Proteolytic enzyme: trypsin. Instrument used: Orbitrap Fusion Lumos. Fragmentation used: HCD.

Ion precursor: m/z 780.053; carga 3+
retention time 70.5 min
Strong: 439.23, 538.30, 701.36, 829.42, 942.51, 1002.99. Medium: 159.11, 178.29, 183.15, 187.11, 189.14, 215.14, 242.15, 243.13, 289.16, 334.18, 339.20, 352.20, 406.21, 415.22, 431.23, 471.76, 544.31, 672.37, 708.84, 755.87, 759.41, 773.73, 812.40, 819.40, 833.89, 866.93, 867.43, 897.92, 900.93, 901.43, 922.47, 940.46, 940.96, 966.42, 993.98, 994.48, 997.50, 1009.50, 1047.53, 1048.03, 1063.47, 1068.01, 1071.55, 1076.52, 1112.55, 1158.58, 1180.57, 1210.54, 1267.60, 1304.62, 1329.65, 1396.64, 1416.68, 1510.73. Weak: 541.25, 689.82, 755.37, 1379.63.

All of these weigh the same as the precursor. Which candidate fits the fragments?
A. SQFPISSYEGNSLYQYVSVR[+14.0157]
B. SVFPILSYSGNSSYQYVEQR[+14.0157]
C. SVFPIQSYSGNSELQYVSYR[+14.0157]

Option C: SVFPIQSYSGNSELQYVSYR[+14.0157]. b and y ions with a match: 2 for A, 8 for B and 29 for C.

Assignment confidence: 0.90
Assignments:
y1 189.14
y2 352.20
y3 439.23
y4 538.30
y5 701.36
y6 829.42
y6++ 415.22
y7 942.51
y7++ 471.76
y8 1071.55
y9 1158.58
y11 1329.65
y12 1416.68
y12++ 708.84
y14++ 833.89
y15++ 897.92
y17++ 1002.99
y18++ 1076.52
b2 187.11
b3 334.18
b4 431.23
b5 544.31
b6 672.37
b7 759.41
b8 922.47
b9 1009.50
b11 1180.57
b12 1267.60
b13 1396.64
y6-NH3 812.40
y6-H2O++ 406.21
y17-H2O++ 993.98
y17-NH3++ 994.48
y18-NH3++ 1068.01
b13-NH3 1379.63
a2 159.11
int(EL-CO) 215.14
int(IQ) 242.15
int(EL) 243.13
int(PIQ) 339.20